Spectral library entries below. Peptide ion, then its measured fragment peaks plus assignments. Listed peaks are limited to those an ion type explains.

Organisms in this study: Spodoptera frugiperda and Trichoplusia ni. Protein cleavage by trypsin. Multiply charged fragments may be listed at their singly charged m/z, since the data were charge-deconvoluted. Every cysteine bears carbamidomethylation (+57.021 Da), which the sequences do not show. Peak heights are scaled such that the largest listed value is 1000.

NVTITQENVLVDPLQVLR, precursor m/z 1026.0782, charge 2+
173.128 16 (int VT-28),
175.119 122 (y1),
186.123 165 (a2),
187.144 51 (int TI-28),
197.128 18 (int TI-18),
201.123 31 (int VT),
212.103 17 (int TQ-18),
214.118 226 (b2),
215.139 53 (int TI),
230.113 60 (int TQ),
258.108 19 (int QE),
288.202 60 (y2),
297.155 341 (b3-18),
315.166 104 (b3),
316.185 26 (int TIT),
339.202 31 (int PLQ),
359.155 33 (int TQE),
372.151 15 (int QEN),
387.271 40 (y3),
410.239 103 (b4-18),
428.249 16 (b4),
438.274 23 (int PLQV),
473.198 35 (int TQEN),
511.285 26 (b5-18),
515.330 26 (y4),
529.297 23 (b5),
640.331 16 (b6-17),
708.441 35 (y6-17),
725.465 1000 (y6),
768.380 40 (b7-18),
786.400 33 (b7),
823.467 14 (y7-17),
840.492 185 (y7),
939.561 119 (y8),
982.485 15 (b9-17),
999.508 19 (b9),
1052.645 237 (y9),
1151.713 62 (y10),
1265.756 113 (y11),
1394.796 98 (y12),
1505.832 30 (y13-17),
1522.858 47 (y13),
1623.904 114 (y14),
1736.985 19 (y15)
Probability correct: 99%

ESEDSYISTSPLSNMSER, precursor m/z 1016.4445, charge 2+
136.076 121 (imm Y),
175.119 160 (y1),
199.071 97 (b2-18),
201.123 49 (int IS),
203.066 30 (int DS),
217.082 85 (b2),
223.108 28 (int SY-28),
245.077 51 (int ED),
251.103 58 (int SY),
314.098 77 (int SED-18),
328.114 87 (b3-18),
332.109 107 (int SED),
348.119 67 (int DSY-18),
366.131 40 (int DSY),
391.194 60 (y3),
419.141 27 (int SEDS),
443.141 80 (b4-18),
461.150 41 (b4),
495.171 28 (int EDSY),
522.236 46 (y4),
530.173 142 (b5-18),
548.182 39 (b5),
636.276 54 (y5),
693.234 78 (b6-18),
711.246 34 (b6),
723.308 105 (y6),
836.398 28 (y7),
916.418 46 (y8-17),
933.446 533 (y8),
1020.477 349 (y9),
1121.527 273 (y10),
1190.548 36 (y11-18),
1191.540 47 (y11-17),
1208.558 1000 (y11),
1303.620 33 (y12-18),
1321.641 433 (y12),
1484.707 63 (y13),
1571.740 68 (y14)
Probability correct: 99%

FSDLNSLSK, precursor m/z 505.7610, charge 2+
120.081 1000 (imm F),
129.102 38 (y1-18),
130.087 20 (y1-17),
147.113 34 (y1),
184.072 12 (int NS-18),
201.123 31 (int SL),
202.082 26 (int NS),
207.113 174 (a2),
216.134 18 (y2-18),
217.098 17 (b2-18),
228.135 20 (int LN),
229.117 17 (int DL),
234.145 81 (y2),
235.108 44 (b2),
297.155 19 (int LNS-18),
315.166 23 (int LNS),
316.148 11 (int SDL),
332.124 24 (b3-18),
343.163 17 (int DLN),
347.229 41 (y3),
350.134 25 (b3),
430.193 38 (int SDLN),
434.262 49 (y4),
531.278 13 (y5-17),
548.305 49 (y5),
661.388 59 (y6),
776.414 75 (y7),
845.440 13 (y8-18),
863.446 107 (y8)
Probability correct: 99%

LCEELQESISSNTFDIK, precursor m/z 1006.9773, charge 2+
120.081 133 (imm F),
129.102 200 (y1-18),
130.086 171 (y1-17),
133.043 200 (imm C(cam)),
147.113 358 (y1),
173.129 84 (int SI-28),
183.113 220 (int SI-18),
201.124 104 (int SI),
216.098 86 (int NT),
241.082 108 (int EE-18),
242.150 199 (int LQ),
243.133 84 (int EL),
246.127 218 (a2),
259.092 276 (int EE),
260.197 459 (y2),
262.085 104 (int CE-28),
274.122 1000 (b2),
290.080 489 (int CE),
345.138 98 (int QES),
353.183 103 (int ELQ-18),
364.150 133 (int TFD),
371.192 151 (int ELQ),
375.224 298 (y3),
390.162 100 (int SSNT),
401.113 85 (int CEE-18),
403.164 462 (b3),
419.123 898 (int CEE),
478.192 87 (int NTFD),
504.212 126 (a4),
514.193 206 (b4-18),
522.293 235 (y4),
532.207 687 (b4),
623.341 220 (y5),
645.292 127 (b5),
737.386 193 (y6),
824.414 325 (y7),
911.447 801 (y8),
1024.532 228 (y9),
1111.563 551 (y10),
1222.588 150 (y11-18),
1240.604 417 (y11),
1351.642 316 (y12-17),
1368.666 227 (y12),
1481.746 168 (y13)
Probability correct: 99%

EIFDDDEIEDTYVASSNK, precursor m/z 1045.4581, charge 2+
120.081 1000 (imm F),
129.102 196 (y1-18),
136.076 127 (imm Y),
147.113 109 (y1),
215.139 831 (a2),
225.123 94 (b2-18),
231.061 55 (int DD),
235.108 91 (int FD-28),
243.134 349 (b2),
244.132 63 (y2-17),
245.077 113 (int DE),
261.156 156 (y2),
263.104 263 (int FD),
346.089 74 (int DDD),
348.187 171 (y3),
358.162 64 (int DEI),
360.104 104 (int DDE),
372.192 70 (b3-18),
378.130 196 (int FDD),
435.222 374 (y4),
475.135 127 (int DDDE),
487.214 49 (b4-18),
493.157 227 (int FDDD),
506.258 519 (y5),
605.329 214 (y6),
717.268 89 (b6-18),
735.285 68 (b6),
768.393 132 (y7),
869.433 138 (y8),
984.462 184 (y9),
1095.503 52 (y10-18),
1113.505 345 (y10),
1226.597 179 (y11),
1355.625 55 (y12),
1470.672 49 (y13)
Probability correct: 99%

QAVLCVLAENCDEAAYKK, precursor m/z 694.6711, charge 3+
129.102 736 (y1-18),
130.086 176 (y1-17),
133.043 441 (imm C(cam)),
136.076 183 (imm Y),
147.113 289 (y1),
157.134 155 (int LA-28),
172.108 444 (a2),
173.092 101 (int AE-28),
182.093 269 (b2-18),
183.077 147 (b2-17),
185.129 187 (int LA),
185.165 293 (int VL-28),
200.103 409 (b2),
201.087 186 (int AE),
213.160 222 (int VL),
232.112 681 (int CV-28),
260.106 583 (int CV),
274.122 427 (int LC),
275.208 355 (y2),
281.161 173 (b3-18),
282.145 306 (b3-17),
284.197 91 (int AVL),
292.166 253 (int YK),
299.172 411 (b3),
373.190 718 (int VLC),
394.245 160 (b4-18),
395.228 229 (b4-17),
412.254 112 (b4),
438.271 314 (y3),
444.227 112 (int AVLC),
509.309 297 (y4),
549.748 91 (y9^2),
554.273 621 (b5-18),
572.286 129 (b5),
580.346 370 (y5),
653.343 743 (b6-18),
671.354 208 (b6),
691.378 125 (y6-18),
709.387 310 (y6),
766.428 393 (b7-18),
824.415 324 (y7),
837.471 159 (b8-18),
984.444 415 (y8),
1081.452 136 (y9-17),
1098.486 573 (y9),
1209.515 418 (y10-18),
1227.529 564 (y10),
1281.543 173 (y11-17),
1298.569 1000 (y11),
1394.628 98 (y12-17),
1411.652 626 (y12),
1510.716 193 (y13),
1670.746 127 (y14)
Probability correct: 99%